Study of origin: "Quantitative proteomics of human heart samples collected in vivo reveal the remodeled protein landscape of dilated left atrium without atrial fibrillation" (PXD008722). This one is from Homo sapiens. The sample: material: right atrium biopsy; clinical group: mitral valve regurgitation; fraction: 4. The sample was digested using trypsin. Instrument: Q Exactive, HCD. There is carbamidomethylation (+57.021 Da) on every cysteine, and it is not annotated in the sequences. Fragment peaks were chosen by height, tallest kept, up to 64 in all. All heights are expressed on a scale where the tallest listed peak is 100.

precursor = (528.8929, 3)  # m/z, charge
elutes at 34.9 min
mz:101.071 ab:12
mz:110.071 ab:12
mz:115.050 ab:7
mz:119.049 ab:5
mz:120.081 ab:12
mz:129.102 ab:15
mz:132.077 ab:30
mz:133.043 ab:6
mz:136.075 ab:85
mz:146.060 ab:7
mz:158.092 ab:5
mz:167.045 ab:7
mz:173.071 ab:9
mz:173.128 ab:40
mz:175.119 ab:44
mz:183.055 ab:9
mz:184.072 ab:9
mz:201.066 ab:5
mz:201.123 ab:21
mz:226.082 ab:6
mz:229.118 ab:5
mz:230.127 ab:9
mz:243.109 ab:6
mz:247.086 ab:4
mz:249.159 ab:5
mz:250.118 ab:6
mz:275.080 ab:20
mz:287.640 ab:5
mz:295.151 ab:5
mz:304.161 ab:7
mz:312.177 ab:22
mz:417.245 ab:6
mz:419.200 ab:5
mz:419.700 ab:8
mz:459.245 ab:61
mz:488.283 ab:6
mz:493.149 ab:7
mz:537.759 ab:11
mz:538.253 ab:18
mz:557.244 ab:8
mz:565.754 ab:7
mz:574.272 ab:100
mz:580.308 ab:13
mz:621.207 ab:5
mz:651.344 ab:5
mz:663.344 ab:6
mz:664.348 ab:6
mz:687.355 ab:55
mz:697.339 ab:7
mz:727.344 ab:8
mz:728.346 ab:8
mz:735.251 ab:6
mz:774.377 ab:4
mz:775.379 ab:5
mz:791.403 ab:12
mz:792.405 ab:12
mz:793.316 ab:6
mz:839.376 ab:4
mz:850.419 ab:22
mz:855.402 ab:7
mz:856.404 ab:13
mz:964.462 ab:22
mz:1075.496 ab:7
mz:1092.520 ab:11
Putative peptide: NCW[Dioxidation]QNYLDFHR [fairly high, 90%]
Formula: C69H93N21O21S
Mass error: -0.4 ppm
Bond coverage: 9 of 10
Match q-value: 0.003
From protein: Cytochrome c oxidase subunit 6B1 (COX6B1, P14854)
Taxon: Homo sapiens
Precursor neutral mass: 1583.657 Da
Peak labels: 101.071 (immonium Q), 110.071 (immonium H), 120.081 (immonium F), 133.043 (immonium C(cam)), 136.075 (immonium Y), 158.092 (y1-17), 175.119 (y1), 201.123 (internal-LD-28), 229.118 (internal-LD), 230.127 (y3^2), 243.109 (internal-QN), 247.086 (a2), 275.080 (b2), 287.640 (y4^2), 295.151 (y2-17), 312.177 (y2), 459.245 (y3), 493.149 (b3), 537.759 (y8-18^2), 538.253 (y8-17^2), 557.244 (y4-17), 574.272 (y4), 621.207 (b4), 687.355 (y5), 735.251 (b5), 850.419 (y6), 964.462 (y7), 1075.496 (y8-17), 1092.520 (y8)